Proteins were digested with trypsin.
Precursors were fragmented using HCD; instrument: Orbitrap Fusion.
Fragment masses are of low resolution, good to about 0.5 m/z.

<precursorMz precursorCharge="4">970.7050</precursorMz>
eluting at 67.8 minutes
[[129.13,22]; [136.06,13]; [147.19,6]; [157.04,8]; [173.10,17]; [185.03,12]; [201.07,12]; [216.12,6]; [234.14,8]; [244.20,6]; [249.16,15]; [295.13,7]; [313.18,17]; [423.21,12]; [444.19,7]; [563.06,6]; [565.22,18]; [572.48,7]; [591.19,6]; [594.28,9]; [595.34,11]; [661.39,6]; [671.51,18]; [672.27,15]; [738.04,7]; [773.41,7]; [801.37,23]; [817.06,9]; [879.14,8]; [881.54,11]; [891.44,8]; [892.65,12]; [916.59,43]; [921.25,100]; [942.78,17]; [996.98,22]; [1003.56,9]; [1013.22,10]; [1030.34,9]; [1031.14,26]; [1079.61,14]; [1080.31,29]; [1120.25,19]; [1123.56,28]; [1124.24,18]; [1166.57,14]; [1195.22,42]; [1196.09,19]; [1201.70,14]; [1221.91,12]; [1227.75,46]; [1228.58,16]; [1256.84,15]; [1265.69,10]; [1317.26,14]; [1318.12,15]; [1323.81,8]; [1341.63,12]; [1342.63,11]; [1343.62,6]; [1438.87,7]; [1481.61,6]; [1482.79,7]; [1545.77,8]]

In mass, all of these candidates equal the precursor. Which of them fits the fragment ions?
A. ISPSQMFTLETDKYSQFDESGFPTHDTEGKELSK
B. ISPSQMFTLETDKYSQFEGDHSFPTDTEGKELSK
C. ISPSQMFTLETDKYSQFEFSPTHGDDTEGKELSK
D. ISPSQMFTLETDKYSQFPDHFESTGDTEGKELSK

Choice A, ISPSQMFTLETDKYSQFDESGFPTHDTEGKELSK.

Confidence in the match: firm, 99%
Marked peaks:
| m/z | ion |
|---|---|
| 147.19 | y1 |
| 234.14 | y2 |
| 661.39 | y6 |
| 891.44 | y8 |
| 572.48 | y10^2 |
| 1341.63 | y12 |
| 671.51 | y12^2 |
| 817.06 | y15^2 |
| 881.54 | y16^2 |
| 1120.25 | y20^2 |
| 1201.70 | y21^2 |
| 801.37 | y21^3 |
| 1265.69 | y22^2 |
| 996.98 | y26^3 |
| 1079.61 | y28^3 |
| 1123.56 | y29^3 |
| 1195.22 | y31^3 |
| 201.07 | b2 |
| 892.65 | b8 |
| 129.13 | y1-18 |
| 216.12 | y2-18 |
| 1003.56 | y18-18^2 |
| 173.10 | a2 |
| 136.06 | imm. Y |
| 1342.63 | y12+i |